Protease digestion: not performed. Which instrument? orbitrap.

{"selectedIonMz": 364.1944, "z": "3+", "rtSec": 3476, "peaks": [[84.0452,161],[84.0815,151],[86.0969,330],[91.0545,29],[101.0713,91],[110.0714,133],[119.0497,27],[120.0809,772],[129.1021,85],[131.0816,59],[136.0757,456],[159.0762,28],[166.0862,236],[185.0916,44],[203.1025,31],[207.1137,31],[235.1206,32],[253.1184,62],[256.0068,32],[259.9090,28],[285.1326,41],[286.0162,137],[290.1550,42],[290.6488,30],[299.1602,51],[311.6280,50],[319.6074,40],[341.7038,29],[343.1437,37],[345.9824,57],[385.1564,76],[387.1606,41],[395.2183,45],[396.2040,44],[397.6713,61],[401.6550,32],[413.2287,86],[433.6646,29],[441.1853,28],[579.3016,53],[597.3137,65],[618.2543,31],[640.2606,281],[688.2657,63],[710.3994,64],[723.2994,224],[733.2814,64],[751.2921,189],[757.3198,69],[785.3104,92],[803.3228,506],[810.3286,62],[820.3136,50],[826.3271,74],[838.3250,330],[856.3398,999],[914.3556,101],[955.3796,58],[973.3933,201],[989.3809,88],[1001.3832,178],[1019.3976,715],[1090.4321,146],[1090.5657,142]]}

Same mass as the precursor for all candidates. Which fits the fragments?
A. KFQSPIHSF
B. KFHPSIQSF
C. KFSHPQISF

Option B. Matches (b and y ions) = 2 for A, 6 for B and 4 for C.

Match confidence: high, 99%
What each peak is:
* 84.0452 = Imm-Q-NH3
* 84.0815 = Imm-K-NH3
* 86.0969 = Imm-L/I
* 101.0713 = Imm-Q
* 110.0714 = Imm-H
* 120.0809 = Imm-F
* 166.0862 = y1
* 253.1184 = y2
* 290.1550 = b5-H2O^2
* 290.6488 = b5-NH3^2
* 299.1602 = b5^2
* 395.2183 = b3-H2O
* 396.2040 = b3-NH3
* 413.2287 = b3
* 579.3016 = b5-H2O
* 597.3137 = b5
* 710.3994 = b6
* 1090.5657 = precursor